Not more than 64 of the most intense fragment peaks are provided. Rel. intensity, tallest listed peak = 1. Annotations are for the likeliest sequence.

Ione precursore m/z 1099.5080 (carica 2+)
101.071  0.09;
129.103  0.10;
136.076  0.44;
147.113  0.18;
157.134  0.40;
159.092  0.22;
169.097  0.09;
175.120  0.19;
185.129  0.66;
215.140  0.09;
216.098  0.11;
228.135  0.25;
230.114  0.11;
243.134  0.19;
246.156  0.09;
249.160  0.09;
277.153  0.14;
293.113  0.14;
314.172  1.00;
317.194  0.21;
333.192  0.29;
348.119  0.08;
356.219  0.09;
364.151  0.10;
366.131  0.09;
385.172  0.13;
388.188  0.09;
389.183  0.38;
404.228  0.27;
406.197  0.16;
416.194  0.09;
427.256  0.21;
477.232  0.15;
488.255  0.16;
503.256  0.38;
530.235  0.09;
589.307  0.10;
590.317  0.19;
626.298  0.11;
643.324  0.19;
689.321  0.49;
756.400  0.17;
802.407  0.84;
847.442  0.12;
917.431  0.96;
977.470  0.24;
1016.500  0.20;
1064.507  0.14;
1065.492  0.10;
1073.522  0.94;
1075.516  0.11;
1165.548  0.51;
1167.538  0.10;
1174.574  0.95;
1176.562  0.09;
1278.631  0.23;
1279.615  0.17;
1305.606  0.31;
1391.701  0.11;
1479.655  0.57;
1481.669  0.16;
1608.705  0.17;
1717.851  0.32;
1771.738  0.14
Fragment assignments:
  175.12 y(1) +R
  246.16 y(2) +A
  317.19 y(3) +A
  503.26 y(5) +GE
  689.32 y(7) +GE
  802.41 y(8) +L
  917.43 y(9) +D
  1016.50 y(10) +V
  1073.52 y(11) +G
  1174.57 y(12) +T
  1305.61 y(13) +M
  1479.66 y(14) +C[+71.0371]
  1608.71 y(15) +E
  185.13 b(2) +AL
  314.17 b(3) +E
  427.26 b(4) +L
  590.32 b(5) +Y
  157.13 a(2)
  215.14 int. LE-CO
  243.13 int. LE
  249.16 int. LY-CO
  277.15 int. LY
  293.11 int. YE
  356.22 int. LEL
  388.19 int. ELY-H2O
  389.18 int. MTGV
  406.20 int. ELY
  136.08 imm. Y
Proposed peptide: ALELYEC[+71.0371]MTGVDLGEGEAAR
Confidence: 0.90
Lower-ranked matches: nothing close
Mods: propionamide on C7
Calculated monoisotopic mass: 2197.0031 Da
Share of listed intensity explained: 65%
Backbone bonds with an ion: 16 of 19
Source protein: Kinesin-like protein (Tb10.61.1750, Q388B7)
Taxon: Trypanosoma brucei
Precursor neutral mass: 2197.001 Da
Residues the ladder does not order: A1-L2, G14-E15, G16-E17

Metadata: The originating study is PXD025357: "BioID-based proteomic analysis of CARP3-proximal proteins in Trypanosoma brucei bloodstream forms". The specimen is from Trypanosoma brucei. Protease: trypsin. Note that the instrument was Q Exactive. Fragment m/z values are singly charged equivalents where a charge could be assigned, and as recorded otherwise.